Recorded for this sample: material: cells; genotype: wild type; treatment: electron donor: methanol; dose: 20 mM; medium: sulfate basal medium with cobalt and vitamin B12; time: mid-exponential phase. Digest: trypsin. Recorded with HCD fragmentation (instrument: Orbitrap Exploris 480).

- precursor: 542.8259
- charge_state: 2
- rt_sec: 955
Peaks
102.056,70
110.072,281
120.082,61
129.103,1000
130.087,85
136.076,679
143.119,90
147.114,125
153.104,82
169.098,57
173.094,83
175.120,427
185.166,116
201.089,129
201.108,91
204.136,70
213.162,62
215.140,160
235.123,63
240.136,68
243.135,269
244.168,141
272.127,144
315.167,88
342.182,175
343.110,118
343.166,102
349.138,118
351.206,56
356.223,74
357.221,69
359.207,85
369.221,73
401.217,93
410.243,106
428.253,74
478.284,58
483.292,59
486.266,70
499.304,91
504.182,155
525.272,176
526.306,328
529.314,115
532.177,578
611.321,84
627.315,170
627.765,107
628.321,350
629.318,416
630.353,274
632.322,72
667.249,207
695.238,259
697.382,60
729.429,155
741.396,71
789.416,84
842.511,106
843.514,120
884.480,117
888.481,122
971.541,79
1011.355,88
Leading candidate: LEIVTPERK
How sure: 90%
Not ruled out: none close
Modifications: none | Formula: C48H85N13O15 | Calculated monoisotopic mass: 1083.6288 Da | Precursor mass error: +7.8 ppm | Share of listed intensity explained: 25% | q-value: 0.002
Fragment assignments:
- y1+, 147.114
- y4+, 529.314
- y5+, 630.353
- y6+, 729.429
- y7+, 842.511
- y8+, 971.541
- b2+, 243.135
- b3+, 356.223
- y1-H2O+, 129.103
- y1-NH3+, 130.087
- a2+, 215.140
- imm. E, 102.056